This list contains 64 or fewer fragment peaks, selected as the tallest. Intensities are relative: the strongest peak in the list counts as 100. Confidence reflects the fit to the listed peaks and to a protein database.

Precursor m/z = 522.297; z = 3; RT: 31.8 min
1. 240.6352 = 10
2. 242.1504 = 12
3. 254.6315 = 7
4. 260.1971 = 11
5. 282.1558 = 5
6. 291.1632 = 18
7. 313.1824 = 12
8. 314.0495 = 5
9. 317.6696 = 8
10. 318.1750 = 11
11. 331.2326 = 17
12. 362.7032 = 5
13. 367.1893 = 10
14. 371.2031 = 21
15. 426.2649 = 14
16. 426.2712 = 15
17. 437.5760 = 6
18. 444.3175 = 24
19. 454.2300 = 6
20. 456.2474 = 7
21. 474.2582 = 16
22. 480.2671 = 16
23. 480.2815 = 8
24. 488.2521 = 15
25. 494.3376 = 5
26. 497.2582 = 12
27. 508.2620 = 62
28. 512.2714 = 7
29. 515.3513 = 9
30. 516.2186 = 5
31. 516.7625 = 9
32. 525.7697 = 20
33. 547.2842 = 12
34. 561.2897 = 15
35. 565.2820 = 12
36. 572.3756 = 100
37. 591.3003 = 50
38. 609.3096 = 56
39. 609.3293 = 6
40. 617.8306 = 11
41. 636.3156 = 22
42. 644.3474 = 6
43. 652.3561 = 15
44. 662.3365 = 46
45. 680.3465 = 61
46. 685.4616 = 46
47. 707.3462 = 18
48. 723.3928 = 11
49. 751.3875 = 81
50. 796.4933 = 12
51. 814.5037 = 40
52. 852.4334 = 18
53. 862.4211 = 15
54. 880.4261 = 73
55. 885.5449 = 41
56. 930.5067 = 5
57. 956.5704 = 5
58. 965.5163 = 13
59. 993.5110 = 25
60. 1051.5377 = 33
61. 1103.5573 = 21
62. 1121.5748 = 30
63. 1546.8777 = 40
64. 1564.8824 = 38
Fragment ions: 260.1971 = y2 +LK, 331.2326 = y3 +A, 444.3175 = y4 +L, 515.3513 = y5 +A, 572.3756 = y6 +G, 685.4616 = y7 +L, 814.5037 = y8 +E, 885.5449 = y9 +A, 956.5704 = y10 +A, 371.2031 = b3 +VRD, 508.2620 = b4 +H, 254.6315 = b4++, 609.3096 = b5 +T, 680.3465 = b6 +A, 751.3875 = b7 +A, 880.4261 = b8 +E, 993.5110 = b9 +L, 497.2582 = b9++, 525.7697 = b10++ +G, 1121.5748 = b11 +A, 561.2897 = b11++, 617.8306 = b12++ +L, 796.4933 = y8-H2O, 591.3003 = b5-H2O, 662.3365 = b6-H2O, 367.1893 = b7-H2O++, 862.4211 = b8-H2O, 488.2521 = b9-H2O++, 516.7625 = b10-H2O++, 1103.5573 = b11-H2O, 644.3474 = b13-H2O++, 480.2671 = a4, 652.3561 = a6, 723.3928 = a7, 852.4334 = a8, 965.5163 = a9, 1564.8824 = p, 242.1504 = internal LGA
Best match: VRDHTAAELGALALK
Probability correct: 99%
PTMs: none
Calculated mass: 1563.8733 Da
Matched intensity: 77%
Protein: Glycerophosphoryl diester phosphodiesterase (CCNA_02240, A0A0H3C9X0)
Taxon: Caulobacter vibrioides

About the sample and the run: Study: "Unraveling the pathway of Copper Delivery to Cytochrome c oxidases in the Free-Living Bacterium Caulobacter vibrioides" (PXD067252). The sample under study is from Caulobacter vibrioides NA1000. Sample details: strain: NA1000; material: whole cells. The enzyme used for digestion was trypsin. The instrument in this experiment was timsTOF Pro.